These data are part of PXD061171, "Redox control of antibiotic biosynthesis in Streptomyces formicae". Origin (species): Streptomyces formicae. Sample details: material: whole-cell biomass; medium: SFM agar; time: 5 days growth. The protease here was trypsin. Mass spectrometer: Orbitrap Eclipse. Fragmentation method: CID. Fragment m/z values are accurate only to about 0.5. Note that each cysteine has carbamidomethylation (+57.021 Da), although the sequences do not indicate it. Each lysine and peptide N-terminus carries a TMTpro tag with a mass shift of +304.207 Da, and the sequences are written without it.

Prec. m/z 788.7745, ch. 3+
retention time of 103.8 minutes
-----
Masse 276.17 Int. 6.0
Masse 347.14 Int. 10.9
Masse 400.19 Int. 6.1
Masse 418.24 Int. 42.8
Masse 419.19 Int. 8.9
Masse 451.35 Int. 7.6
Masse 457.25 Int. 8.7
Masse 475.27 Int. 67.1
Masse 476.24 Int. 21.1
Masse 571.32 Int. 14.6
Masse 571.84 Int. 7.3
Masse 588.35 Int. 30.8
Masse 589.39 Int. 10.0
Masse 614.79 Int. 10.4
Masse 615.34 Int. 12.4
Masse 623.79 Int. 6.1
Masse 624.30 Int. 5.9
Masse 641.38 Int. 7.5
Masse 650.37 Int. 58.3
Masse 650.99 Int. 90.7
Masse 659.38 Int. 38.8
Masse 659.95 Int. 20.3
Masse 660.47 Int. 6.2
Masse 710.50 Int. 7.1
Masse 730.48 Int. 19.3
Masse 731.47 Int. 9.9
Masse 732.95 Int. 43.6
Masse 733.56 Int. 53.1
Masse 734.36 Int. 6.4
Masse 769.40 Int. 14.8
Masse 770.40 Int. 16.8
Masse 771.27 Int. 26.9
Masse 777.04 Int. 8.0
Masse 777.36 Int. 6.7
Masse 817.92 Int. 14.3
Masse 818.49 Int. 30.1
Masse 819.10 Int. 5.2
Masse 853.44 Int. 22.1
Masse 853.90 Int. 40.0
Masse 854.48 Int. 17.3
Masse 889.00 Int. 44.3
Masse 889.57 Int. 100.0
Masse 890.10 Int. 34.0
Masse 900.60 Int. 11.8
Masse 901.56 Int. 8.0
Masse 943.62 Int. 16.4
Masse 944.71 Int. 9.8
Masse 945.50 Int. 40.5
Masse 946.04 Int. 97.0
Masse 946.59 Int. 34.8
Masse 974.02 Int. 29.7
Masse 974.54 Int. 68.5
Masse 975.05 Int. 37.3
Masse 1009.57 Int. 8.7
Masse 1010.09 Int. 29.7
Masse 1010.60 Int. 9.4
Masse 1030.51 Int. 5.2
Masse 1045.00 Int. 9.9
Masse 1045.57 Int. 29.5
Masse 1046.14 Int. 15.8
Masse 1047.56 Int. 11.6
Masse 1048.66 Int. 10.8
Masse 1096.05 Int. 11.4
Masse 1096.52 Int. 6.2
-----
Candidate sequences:
1. VLDTPISESAFIGAAIGAATR (prob. 0.99)
Modifications: only the fixed ones | Formula: C99[13C]7H175N25[15N]2O33 | Calculated monoisotopic mass: 2363.3021 Da | Mass error: -0.2 ppm | Cleavages seen: 10 of 20 | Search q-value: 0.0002 | Order taken from the database: V1-I6, S7-A10, I12-G13, T20-R21
Fragment matches: y2 276.17, y3 347.14, y4-H2O 400.19, y4 418.24, y4 M+1 419.19, y5-H2O 457.25, y5 475.27, y5 M+1 476.24, y6-NH3 571.32, y6 588.35, y6 M+1 589.39, y7-H2O 641.38, b10-H2O^2+ 650.37, y7 659.38, y8 730.48, y8 M+1 731.47, b11^2+ 732.95, y9-H2O 769.40, y9-NH3 770.40, b13^2+ 817.92, b14^2+ 853.90, b15^2+ 889.00, y10 900.60, y10 M+1 901.56, b6 943.62, b6 M+1 944.71, b16^2+ 945.50, b17^2+ 974.54, b18^2+ 1009.57, b19^2+ 1045.57, y11 1047.56